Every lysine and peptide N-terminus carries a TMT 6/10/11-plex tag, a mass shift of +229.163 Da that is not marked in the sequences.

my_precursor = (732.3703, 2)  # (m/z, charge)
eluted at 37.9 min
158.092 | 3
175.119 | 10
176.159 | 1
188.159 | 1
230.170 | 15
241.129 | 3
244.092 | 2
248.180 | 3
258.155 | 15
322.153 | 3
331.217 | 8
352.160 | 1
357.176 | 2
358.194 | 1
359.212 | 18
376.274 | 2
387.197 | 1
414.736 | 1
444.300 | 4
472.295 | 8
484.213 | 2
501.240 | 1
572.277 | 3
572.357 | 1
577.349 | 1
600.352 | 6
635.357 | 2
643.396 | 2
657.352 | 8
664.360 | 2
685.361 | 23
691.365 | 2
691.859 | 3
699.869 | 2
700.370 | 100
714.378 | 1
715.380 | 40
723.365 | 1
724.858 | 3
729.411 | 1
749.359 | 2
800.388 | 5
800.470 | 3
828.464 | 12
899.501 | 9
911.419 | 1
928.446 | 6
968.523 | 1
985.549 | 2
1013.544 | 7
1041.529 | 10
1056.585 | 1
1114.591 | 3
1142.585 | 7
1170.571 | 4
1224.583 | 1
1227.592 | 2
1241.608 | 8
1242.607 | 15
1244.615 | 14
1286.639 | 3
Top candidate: EIQDIANEM[Oxidation]R [secure]
Explained intensity: 77%; Backbone bonds with an ion: 9 of 9; Precursor neutral mass: 1462.726 Da; Order not fixed by the main ion series: none
Ions assigned:
158.092	y1-NH3
175.119	y1
230.170	tag ion
258.155	y2-CH4SO
322.153	y2
331.217	a1
357.176	internal-IQD
359.212	b1
387.197	y3-CH4SO
444.300	a2
472.295	b2
501.240	y4-CH4SO
572.277	y5-CH4SO
572.357	a3
600.352	b3
685.361	y6-CH4SO
700.370	precursor-CH4SO++
715.380	b4
723.365	precursor-H2O++
749.359	y6
800.388	y7-CH4SO
800.470	a5
828.464	b5
899.501	b6
928.446	y8-CH4SO
985.549	a7
1013.544	b7
1041.529	y9-CH4SO
1114.591	a8
1142.585	b8

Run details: Material from Drosophila melanogaster was analysed. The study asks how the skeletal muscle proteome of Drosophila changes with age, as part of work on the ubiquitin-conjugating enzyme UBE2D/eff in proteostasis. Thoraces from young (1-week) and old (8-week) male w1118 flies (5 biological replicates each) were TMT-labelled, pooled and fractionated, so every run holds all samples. Sample details: run type: fraction series; strain: w1118; material: thorax (skeletal muscle), male; mixed conditions: age 1 week and 8 weeks; fraction: 4. Digestion was done with trypsin. The instrument in this experiment was Orbitrap Fusion; ions were fragmented by HCD.